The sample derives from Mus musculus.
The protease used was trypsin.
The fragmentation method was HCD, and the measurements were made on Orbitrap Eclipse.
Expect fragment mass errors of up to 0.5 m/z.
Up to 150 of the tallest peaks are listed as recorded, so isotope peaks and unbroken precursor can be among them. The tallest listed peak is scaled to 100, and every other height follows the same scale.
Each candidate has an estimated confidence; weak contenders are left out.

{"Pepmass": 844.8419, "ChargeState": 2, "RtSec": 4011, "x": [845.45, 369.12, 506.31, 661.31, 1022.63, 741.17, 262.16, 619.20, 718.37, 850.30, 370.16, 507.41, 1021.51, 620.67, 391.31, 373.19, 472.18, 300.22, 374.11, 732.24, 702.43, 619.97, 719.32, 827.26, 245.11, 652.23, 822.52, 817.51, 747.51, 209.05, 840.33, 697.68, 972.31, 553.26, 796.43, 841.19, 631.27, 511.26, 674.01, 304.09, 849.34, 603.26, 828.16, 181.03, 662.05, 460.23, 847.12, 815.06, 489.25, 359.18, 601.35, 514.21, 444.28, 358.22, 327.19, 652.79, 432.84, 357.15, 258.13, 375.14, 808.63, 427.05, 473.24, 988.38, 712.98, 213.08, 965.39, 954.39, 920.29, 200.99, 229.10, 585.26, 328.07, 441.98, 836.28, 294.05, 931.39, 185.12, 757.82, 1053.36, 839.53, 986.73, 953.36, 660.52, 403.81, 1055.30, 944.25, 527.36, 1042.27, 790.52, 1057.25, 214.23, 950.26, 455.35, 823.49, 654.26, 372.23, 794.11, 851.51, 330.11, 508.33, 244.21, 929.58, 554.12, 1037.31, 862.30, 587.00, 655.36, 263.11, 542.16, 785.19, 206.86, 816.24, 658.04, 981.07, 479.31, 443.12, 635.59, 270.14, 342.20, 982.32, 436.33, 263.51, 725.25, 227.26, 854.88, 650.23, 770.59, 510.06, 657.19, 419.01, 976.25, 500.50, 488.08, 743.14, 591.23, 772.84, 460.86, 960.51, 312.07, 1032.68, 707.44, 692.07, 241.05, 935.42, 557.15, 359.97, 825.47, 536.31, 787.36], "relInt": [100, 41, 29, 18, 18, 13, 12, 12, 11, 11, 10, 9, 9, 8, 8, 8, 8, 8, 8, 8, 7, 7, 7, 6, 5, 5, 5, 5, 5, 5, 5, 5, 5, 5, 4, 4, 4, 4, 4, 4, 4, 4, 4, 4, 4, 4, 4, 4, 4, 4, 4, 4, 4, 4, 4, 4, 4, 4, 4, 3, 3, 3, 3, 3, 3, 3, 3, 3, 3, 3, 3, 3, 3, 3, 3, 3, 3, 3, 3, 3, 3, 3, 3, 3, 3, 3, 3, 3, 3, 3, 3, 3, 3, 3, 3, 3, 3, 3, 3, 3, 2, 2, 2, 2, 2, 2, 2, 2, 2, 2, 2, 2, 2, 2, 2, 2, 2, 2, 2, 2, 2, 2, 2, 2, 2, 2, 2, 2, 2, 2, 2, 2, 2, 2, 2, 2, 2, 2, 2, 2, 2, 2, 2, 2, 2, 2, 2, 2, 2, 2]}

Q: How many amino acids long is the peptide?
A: Its length is 15 residues.

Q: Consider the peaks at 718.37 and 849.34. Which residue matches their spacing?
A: The gap equals 130.97 and corresponds to methionine (M), which has a residue mass of 131.04.

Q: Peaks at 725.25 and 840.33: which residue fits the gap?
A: The spacing comes out at 115.08. That corresponds to aspartate (D), residue mass 115.03.

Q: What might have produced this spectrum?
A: (pyro)-QPC(cam)PSDGDMVIDEDK
Confidence in the match: 0.99
Other contenders: none in contention

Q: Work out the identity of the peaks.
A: 369.12 [b3]; 506.31 [y4]; 741.17 [y13(2+)]; 262.16 [y2]; 619.20 [y5]; 718.37 [y6]; 370.16 [b3 isotope]; 507.41 [y4 isotope]; 1021.51 [y9]; 391.31 [y3]; 373.19 [y3-H2O]; 719.32 [y6 isotope]; 245.11 [y2-NH3]; 209.05 [b2]; 840.33 [b8]; 553.26 [b5]; 511.26 [y9(2+)]; 849.34 [y7]; 181.03 [a2]; 954.39 [b9-NH3]; 1053.36 [b10-NH3]; 953.36 [b9-H2O]; 725.25 [b7]; 650.23 [b6-H2O]

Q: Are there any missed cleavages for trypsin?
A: No, none.

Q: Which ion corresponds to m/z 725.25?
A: m/z 725.25 = b7; the first 7 residues (QPCPSDG), charge 1+.

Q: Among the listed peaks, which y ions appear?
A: y2, y3, y4, y5, y6, y7, y9 and y13.